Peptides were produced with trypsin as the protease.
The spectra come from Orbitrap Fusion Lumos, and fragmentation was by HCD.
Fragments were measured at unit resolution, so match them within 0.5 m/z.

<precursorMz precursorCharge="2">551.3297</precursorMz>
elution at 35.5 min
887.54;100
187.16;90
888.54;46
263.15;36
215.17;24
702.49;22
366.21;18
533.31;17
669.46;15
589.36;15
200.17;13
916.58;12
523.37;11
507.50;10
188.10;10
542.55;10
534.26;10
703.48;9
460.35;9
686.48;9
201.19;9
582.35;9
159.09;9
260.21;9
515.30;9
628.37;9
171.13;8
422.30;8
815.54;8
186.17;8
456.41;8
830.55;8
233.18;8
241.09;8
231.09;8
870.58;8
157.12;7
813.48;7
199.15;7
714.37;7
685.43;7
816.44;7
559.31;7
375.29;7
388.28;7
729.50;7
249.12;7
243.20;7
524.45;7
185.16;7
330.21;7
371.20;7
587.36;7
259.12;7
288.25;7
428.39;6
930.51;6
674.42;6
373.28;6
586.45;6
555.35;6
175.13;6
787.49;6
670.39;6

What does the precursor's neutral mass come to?
Take the m/z, subtract 1.00728, multiply what remains by 2, and you get 1100.645 Da.

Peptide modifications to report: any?
None to report.

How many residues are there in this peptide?
10 residues long.

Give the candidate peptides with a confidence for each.
TLGQIESIIK
Estimated probability: 0.99
Other contenders: none

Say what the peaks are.
187.16 is a(2), 215.17 is b(2), 243.20 is y(2)-17, 260.21 is y(2), 373.28 is y(3), 460.35 is y(4), 542.55 is prec-18^2, 589.36 is y(5), 685.43 is y(6)-17, 702.49 is y(6), 703.48 is y(6) isotope, 729.50 is b(7), 813.48 is y(7)-17, 830.55 is y(7), 870.58 is y(8)-17, 887.54 is y(8), 888.54 is y(8) isotope

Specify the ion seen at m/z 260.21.
m/z 260.21 is y(2): the last 2 residues (IK), charge 1+.

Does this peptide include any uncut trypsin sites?
None.